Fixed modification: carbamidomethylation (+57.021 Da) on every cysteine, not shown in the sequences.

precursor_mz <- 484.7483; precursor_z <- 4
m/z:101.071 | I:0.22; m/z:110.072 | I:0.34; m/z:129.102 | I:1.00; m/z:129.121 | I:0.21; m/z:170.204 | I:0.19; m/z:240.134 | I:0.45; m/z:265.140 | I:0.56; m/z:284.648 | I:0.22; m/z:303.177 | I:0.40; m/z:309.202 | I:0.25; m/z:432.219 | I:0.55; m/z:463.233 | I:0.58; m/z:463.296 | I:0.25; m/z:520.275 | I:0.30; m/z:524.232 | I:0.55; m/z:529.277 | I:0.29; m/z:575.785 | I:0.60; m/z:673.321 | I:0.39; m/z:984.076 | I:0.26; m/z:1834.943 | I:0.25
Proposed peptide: KEPSKEEPPQLSGPEAGR (confidence 90%)
Modifications: none
Calculated monoisotopic mass: 1934.9698 Da
Precursor error: -2.9 ppm
Matched intensity: 54%
Bonds covered: 6 of 17
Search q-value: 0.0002
Source protein: Protein PRRC2A (Prrc2a, Q7TSC1)
Organism: Mus musculus
Measured neutral mass: 1934.964 Da
Residues whose order the peaks leave open: K1-P8, P9-Q10, S12-G13, A16-R18
Explained peaks:
ion	m/z
imm Q	101.07
b2-18	240.13
y5^2+	265.14
y6-18^2+	284.65
y3	303.18
y4	432.22
b8^2+	463.23
y5	529.28
b10^2+	575.79
y7	673.32

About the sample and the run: Sample species: Mus musculus. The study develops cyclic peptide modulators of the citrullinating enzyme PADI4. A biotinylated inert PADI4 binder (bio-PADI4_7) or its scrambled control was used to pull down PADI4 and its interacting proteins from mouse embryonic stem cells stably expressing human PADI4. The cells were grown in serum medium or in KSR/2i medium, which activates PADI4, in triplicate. Sample conditions: strain: E14 mouse embryonic stem cells; material: cell lysate; genotype: stable expression of human PADI4; extract: cyclic peptide pull-down. The protein sample was treated with trypsin for digestion. Acquired on Q Exactive with HCD.